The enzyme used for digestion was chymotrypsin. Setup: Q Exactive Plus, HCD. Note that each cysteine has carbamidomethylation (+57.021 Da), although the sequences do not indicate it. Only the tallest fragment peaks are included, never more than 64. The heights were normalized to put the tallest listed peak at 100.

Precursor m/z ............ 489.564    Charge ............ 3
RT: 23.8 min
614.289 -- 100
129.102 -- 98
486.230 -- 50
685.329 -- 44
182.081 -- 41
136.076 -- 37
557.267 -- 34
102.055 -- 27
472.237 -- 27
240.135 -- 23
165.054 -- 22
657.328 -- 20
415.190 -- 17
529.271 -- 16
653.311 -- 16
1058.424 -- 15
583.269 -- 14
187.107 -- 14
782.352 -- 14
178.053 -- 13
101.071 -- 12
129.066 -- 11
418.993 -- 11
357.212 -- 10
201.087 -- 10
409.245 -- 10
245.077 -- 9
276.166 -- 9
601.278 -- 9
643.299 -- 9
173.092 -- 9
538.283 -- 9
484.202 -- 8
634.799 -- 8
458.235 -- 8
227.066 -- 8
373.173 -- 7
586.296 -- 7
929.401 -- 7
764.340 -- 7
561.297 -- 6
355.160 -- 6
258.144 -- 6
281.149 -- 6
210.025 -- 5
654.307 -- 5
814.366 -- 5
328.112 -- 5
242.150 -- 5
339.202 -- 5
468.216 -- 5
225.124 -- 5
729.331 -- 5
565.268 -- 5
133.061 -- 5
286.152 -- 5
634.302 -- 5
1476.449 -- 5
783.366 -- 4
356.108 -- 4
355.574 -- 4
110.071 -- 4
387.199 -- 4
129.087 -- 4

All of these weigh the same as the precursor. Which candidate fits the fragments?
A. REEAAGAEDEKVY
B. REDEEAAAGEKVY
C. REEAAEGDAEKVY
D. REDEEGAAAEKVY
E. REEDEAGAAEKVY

Final answer: A, REEAAGAEDEKVY. How many b and y ions match? 16 for A, 8 for B, 11 for C, 8 for D and 9 for E.

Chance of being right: 99%
Marked peaks:
- y1, 182.08
- y2, 281.15
- y3, 409.25
- y4, 538.28
- y5, 653.31
- y6, 782.35
- b2, 286.15
- b3, 415.19
- b4, 486.23
- b5, 557.27
- b6, 614.29
- b7, 685.33
- b8, 814.37
- b9, 929.40
- b10, 1058.42
- b12^2+, 643.30
- y6-H2O, 764.34
- b4-H2O, 468.22
- b12-H2O^2+, 634.30
- b12-NH3^2+, 634.80
- a3, 387.20
- a4, 458.24
- a5, 529.27
- a6, 586.30
- a7, 657.33
- int AG-CO, 101.07
- int AG, 129.07
- int EA-CO, 173.09
- int EA, 201.09
- int ED-H2O, 227.07
- int EK-H2O, 240.14
- int ED, 245.08
- int EK, 258.14
- int EKV-H2O, 339.20
- int DEK-H2O, 355.16
- int EKV, 357.21
- int DEK, 373.17
- int DEKV, 472.24
- Imm-E, 102.06
- Imm-Y, 136.08